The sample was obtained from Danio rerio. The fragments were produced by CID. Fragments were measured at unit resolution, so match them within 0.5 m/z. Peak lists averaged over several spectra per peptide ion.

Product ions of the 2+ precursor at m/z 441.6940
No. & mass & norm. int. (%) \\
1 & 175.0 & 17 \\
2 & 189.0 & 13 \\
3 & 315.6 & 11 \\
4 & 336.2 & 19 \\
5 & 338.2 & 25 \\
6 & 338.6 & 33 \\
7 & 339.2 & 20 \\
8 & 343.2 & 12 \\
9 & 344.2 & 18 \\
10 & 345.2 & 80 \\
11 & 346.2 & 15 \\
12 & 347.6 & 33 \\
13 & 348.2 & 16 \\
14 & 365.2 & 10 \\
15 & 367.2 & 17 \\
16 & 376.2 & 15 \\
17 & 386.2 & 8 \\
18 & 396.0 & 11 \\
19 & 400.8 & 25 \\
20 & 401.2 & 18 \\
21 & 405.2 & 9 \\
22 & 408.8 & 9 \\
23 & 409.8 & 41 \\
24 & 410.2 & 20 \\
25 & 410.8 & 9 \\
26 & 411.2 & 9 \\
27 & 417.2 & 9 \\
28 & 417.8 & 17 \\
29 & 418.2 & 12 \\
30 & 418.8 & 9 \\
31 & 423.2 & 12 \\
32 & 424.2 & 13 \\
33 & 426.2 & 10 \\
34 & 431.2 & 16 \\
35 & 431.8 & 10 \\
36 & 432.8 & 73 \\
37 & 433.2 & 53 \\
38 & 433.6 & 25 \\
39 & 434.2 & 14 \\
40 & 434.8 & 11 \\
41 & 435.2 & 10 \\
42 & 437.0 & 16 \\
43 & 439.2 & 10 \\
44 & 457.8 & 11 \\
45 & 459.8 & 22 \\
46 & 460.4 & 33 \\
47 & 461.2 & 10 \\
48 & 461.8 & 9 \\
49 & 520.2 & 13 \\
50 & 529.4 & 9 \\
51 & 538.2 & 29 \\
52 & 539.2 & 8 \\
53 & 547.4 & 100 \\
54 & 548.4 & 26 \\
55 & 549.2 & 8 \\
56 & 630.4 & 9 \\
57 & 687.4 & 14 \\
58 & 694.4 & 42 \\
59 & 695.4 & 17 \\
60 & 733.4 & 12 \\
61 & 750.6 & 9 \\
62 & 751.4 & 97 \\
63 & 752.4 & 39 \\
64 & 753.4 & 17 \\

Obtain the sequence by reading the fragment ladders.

Precursor (2+) at m/z 441.6940: neutral mass 881.373 Da.

y series, read from the C-terminus, starting from water plus a proton (19.018):
y1 175.0: +156.0 = R
y3 345.2: +170.2 = possibly A + V, or G + L/I (order not shown)
y4 460.4: +115.2 = D
y5 547.4: +87.0 = S
y6 694.4: +147.0 = a gap consistent with F, or M(+15.99)
y7 751.4: +57.0 = G
Going from the last y ion to the whole peptide (MH+): 131.0 = M

The b series goes from the N-terminus, and its starting value is a proton (1.007):
b2 189.0: +188.0 = possibly G + M, or S + T (order not shown)
b3 336.2: +147.2 = a gap consistent with F, or M(+15.99)
b4 423.2: +87.0 = S
b5 538.2: +115.0 = D
The last b ion falls 326.2 short of MH+ minus water, which corresponds to a gap consistent with Y + Y

What the steps support is MG[147.2 Da]SD[170.2 Da]R; they leave the rest open.

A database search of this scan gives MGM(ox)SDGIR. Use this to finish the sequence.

Gap 147.2 -> M(ox) (147.035)
Gap 170.2 -> GI (170.106)
The peptide's calculated mass is 881.374 Da.

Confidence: almost certain
Marked peaks: 175.0: y1, 189.0: b2, 336.2: b3, 345.2: y3, 347.6: y6²⁺, 405.2: b4-H2O, 423.2: b4, 432.8: parent-H2O²⁺, 460.4: y4, 461.2: y4 isotope, 520.2: b5-H2O, 538.2: b5, 539.2: b5 isotope, 547.4: y5, 548.4: y5 isotope, 694.4: y6, 695.4: y6 isotope, 751.4: y7, 752.4: y7 isotope